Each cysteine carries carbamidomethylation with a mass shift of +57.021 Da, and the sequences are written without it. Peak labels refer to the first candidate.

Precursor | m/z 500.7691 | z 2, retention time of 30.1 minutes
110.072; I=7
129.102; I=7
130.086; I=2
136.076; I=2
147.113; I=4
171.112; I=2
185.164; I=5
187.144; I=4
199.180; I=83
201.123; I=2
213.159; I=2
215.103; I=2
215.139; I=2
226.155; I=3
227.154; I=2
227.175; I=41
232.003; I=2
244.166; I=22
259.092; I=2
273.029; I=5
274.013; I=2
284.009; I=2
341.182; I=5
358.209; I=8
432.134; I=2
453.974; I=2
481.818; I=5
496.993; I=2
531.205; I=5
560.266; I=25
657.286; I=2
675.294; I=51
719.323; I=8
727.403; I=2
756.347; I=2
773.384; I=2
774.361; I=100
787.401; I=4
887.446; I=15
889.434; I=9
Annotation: 147.113 is y1 +K; 244.166 is y2 +P; 358.209 is y3 +N; 560.266 is y5 +SN[Deamidated]; 675.294 is y6 +D; 774.361 is y7 +V; 887.446 is y8 +L; 227.175 is b2 +LL; 129.102 is y1-H2O; 130.086 is y1-NH3; 226.155 is y2-H2O; 341.182 is y3-NH3; 657.286 is y6-H2O; 756.347 is y7-H2O; 199.180 is a2; 185.164 is internal LV-CO; 213.159 is internal LV; 215.103 is internal VD; 432.134 is internal DSN[Deamidated]N
Shortlist:
1) LLVDSN[Deamidated]NPK | 0.98
Molecular formula: C43H73N11O16 | Precursor mass error: -0.0 ppm | Matched intensity: 84% | Bond coverage: 7 of 8 | Order taken from the database: S5-N6

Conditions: Organism of origin: Homo sapiens. The protein sample was treated with trypsin for digestion. The method of fragmentation was HCD.